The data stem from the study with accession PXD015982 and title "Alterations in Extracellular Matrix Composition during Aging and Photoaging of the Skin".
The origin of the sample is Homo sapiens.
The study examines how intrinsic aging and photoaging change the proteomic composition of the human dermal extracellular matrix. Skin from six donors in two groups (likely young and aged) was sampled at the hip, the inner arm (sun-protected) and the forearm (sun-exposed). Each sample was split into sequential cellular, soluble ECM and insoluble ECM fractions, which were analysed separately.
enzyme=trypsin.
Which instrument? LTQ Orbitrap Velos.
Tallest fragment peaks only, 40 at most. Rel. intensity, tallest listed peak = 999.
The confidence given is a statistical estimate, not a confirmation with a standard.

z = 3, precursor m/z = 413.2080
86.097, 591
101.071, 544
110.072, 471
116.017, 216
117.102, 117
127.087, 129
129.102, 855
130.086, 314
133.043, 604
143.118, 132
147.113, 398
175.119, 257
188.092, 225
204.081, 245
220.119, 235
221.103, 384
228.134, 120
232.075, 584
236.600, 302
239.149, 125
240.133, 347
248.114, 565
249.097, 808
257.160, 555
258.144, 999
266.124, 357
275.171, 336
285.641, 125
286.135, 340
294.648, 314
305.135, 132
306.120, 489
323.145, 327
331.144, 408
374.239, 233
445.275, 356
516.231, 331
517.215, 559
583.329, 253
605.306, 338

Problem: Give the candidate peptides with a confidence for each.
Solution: QHGPNVC[Carbamidomethyl]AVQK
Probability correct: 99%

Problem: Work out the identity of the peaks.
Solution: 101.07 -> a1, 110.07 -> immonium H, 129.10 -> y1-H2O, 130.09 -> y1-NH3, 133.04 -> immonium C(cam), 147.11 -> y1, 204.08 -> internal C[Carbamidomethyl]A-CO, 228.13 -> internal VQ, 232.08 -> internal C[Carbamidomethyl]A, 248.11 -> b2-H2O, 249.10 -> b2-NH3, 257.16 -> y2-H2O, 258.14 -> y2-NH3, 266.12 -> b2, 275.17 -> y2, 305.14 -> b3-H2O, 306.12 -> b3-NH3, 323.15 -> b3, 331.14 -> internal VC[Carbamidomethyl]A, 374.24 -> y3, 445.28 -> y4, 516.23 -> b5-H2O, 517.22 -> b5-NH3, 605.31 -> y5